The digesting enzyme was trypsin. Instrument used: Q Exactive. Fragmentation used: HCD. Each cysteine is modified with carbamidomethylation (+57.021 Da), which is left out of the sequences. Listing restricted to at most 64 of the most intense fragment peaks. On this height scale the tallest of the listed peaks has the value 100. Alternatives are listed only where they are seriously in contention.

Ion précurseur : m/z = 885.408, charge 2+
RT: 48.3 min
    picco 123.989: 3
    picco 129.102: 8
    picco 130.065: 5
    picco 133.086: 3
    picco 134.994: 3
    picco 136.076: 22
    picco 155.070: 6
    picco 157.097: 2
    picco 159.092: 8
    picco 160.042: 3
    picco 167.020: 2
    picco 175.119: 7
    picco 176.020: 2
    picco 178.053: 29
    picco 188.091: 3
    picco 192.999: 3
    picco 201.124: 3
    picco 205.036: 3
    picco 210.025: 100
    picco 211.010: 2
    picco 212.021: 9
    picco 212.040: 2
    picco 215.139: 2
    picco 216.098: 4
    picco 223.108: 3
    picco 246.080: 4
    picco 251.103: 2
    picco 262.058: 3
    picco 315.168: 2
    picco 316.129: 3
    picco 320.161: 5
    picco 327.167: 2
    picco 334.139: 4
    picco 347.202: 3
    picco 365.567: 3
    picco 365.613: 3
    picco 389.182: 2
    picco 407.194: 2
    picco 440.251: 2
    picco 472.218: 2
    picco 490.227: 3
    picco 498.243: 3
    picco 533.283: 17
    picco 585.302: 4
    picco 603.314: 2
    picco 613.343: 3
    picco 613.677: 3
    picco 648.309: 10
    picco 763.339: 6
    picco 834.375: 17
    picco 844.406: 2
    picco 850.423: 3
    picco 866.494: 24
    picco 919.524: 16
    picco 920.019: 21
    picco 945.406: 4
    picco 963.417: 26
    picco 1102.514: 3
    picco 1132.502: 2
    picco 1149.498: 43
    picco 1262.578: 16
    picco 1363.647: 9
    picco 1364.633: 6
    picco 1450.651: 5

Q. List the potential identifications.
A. GVYSTLWEADDWATR [secure]

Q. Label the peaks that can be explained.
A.
129.102: a2+
136.076: Imm-Y
157.097: b2+
159.092: Imm-W
175.119: y1+
215.139: TL internal
223.108: YS-CO internal
251.103: YS internal
316.129: WE internal
320.161: b3+
347.202: y3+
389.182: b4-H2O+
407.194: b4+
490.227: b5-H2O+
533.283: y4+
603.314: b6-H2O+
648.309: y5+
763.339: y6+
834.375: y7+
945.406: y8-H2O+
963.417: y8+
1149.498: y9+
1262.578: y10+
1450.651: y12+

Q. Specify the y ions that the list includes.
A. y1, y3, y4, y5, y6, y7, y8, y9, y10 and y12.

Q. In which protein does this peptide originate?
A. Probable xyloglucan endotransglucosylase/hydrolase protein 6 (XTH6, Q8LF99), residues 193 to 207; it is shared, with other genes numbering 6.

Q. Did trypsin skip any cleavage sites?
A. It has none.